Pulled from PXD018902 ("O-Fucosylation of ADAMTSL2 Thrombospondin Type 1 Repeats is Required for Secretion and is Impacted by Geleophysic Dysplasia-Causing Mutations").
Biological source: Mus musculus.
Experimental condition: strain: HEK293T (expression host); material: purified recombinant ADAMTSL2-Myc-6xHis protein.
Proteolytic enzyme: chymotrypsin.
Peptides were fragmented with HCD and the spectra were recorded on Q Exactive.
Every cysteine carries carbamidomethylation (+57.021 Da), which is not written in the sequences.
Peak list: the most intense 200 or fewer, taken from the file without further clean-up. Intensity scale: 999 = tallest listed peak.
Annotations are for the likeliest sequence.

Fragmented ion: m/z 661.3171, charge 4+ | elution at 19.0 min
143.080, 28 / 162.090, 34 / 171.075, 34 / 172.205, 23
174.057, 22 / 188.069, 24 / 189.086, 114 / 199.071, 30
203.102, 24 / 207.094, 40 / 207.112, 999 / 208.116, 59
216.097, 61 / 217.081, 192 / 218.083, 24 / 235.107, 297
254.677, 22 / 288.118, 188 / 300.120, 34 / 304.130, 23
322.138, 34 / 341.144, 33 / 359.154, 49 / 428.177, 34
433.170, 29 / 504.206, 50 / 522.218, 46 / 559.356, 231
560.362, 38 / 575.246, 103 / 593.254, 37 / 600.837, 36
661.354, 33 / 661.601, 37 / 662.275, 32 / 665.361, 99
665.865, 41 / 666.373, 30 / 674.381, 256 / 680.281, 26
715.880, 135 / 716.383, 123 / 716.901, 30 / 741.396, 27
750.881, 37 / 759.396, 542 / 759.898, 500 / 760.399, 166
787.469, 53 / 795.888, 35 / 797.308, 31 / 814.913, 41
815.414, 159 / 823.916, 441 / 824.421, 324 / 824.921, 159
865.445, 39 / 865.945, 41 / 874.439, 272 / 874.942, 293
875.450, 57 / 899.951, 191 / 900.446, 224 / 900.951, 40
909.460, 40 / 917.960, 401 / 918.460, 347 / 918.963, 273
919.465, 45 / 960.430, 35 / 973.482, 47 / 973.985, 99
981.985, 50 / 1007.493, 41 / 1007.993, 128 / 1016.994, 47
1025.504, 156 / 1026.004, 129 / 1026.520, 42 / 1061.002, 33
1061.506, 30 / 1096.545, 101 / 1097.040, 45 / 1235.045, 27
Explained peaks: [(559.356, "y5"), (674.381, "y6 +D"), (787.469, "y7 +L"), (600.837, "y10²⁺ +RQE"), (665.361, "y11²⁺ +E"), (715.880, "y12²⁺ +T"), (759.396, "y13²⁺ +S"), (823.916, "y14²⁺ +E"), (874.439, "y15²⁺ +T"), (917.960, "y16²⁺ +S"), (981.985, "y17²⁺ +Q"), (1025.504, "y18²⁺ +S"), (1096.545, "y20²⁺ +AA"), (235.107, "b2 +SF"), (322.138, "b3 +S"), (522.218, "b5 +EA"), (593.254, "b6 +A"), (680.281, "b7 +S"), (750.881, "y13-NH3²⁺"), (814.913, "y14-H2O²⁺"), (815.414, "y14-NH3²⁺"), (865.445, "y15-H2O²⁺"), (973.482, "y17-NH3²⁺"), (1016.994, "y18-NH3²⁺"), (304.130, "b3-H2O"), (433.170, "b4-H2O"), (504.206, "b5-H2O"), (575.246, "b6-H2O"), (207.112, "a2"), (143.080, "int AA"), (171.075, "int ST-H2O"), (189.086, "int ST"), (199.071, "int SE-H2O"), (216.097, "int SQ"), (217.081, "int SE"), (288.118, "int SEA"), (359.154, "int SEAA"), (208.116, "a2+i"), (218.083, "int SE+i"), (560.362, "y5+i"), (665.865, "y11²⁺+i"), (716.383, "y12²⁺+i"), (759.898, "y13²⁺+i"), (760.399, "y13²⁺+2i"), (824.421, "y14²⁺+i"), (824.921, "y14²⁺+2i"), (865.945, "y15-H2O²⁺+i"), (874.942, "y15²⁺+i"), (875.450, "y15²⁺+2i"), (918.460, "y16²⁺+i"), (918.963, "y16²⁺+2i"), (919.465, "y16²⁺+3i"), (973.985, "y17-NH3²⁺+i"), (1026.004, "y18²⁺+i"), (1097.040, "y20²⁺+i")]
Matches:
- SFSEAASQSTESTERQELDSARLL 99%
Mods: none
Elemental formula: C108H176N32O45
Mass error: -2.8 ppm
Share of listed intensity explained: 86%
Backbone bonds with an ion: 16 of 23
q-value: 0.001
Species: Mus musculus
Residues the ladder does not order: S1-F2, R15-E17, S20-L24